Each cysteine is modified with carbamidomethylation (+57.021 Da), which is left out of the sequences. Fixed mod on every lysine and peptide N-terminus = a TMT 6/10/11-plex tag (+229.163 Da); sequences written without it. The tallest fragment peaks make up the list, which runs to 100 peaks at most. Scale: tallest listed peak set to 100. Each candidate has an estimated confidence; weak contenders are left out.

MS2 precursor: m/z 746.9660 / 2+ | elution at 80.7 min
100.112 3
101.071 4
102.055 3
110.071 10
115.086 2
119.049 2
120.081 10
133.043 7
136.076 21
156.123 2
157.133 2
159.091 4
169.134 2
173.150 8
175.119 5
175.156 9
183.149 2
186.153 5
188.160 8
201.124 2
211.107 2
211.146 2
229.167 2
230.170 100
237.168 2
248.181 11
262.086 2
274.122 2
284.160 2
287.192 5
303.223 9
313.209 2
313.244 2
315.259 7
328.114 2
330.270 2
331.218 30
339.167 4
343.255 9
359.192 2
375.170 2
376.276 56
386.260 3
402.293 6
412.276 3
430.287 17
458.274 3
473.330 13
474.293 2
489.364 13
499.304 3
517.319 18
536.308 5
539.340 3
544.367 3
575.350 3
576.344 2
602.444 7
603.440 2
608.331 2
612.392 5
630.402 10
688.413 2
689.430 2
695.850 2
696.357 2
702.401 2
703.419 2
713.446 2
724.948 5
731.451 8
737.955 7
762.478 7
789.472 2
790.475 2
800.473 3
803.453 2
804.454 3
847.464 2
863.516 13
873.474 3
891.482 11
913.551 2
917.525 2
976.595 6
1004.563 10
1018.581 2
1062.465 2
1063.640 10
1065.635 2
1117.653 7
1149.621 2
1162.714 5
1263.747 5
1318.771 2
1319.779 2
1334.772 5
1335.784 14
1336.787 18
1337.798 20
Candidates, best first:
#1 TVSLTCLIK	possible, 50%
#2 TVSITCLIK	possible, 50%
The sequence fits with Ile and with Leu.
Precursor neutral mass: 1491.917 Da
Fragment assignments for the leading candidate: immonium C(cam) (133.043), cleaved tag (230.170), a1 (303.223), b1 (331.218), int(LTC) (375.170), y1 (376.276), a2 (402.293), b2-H2O (412.276), b2 (430.287), y2 (489.364), b3-H2O (499.304), b3 (517.319), y3 (602.444), b4-H2O (612.392), b4 (630.402), b5-H2O (713.446), b5 (731.451), prec-H2O²⁺ (737.955), y4 (762.478), y5 (863.516), b6-H2O (873.474), b6 (891.482), b7 (1004.563), y7 (1063.640), b8 (1117.653), y8 (1162.714)

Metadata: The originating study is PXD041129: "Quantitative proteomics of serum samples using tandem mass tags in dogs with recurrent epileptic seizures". The sample comes from Canis lupus. Sample conditions: material: serum. enzyme=trypsin. Instrument = Q Exactive.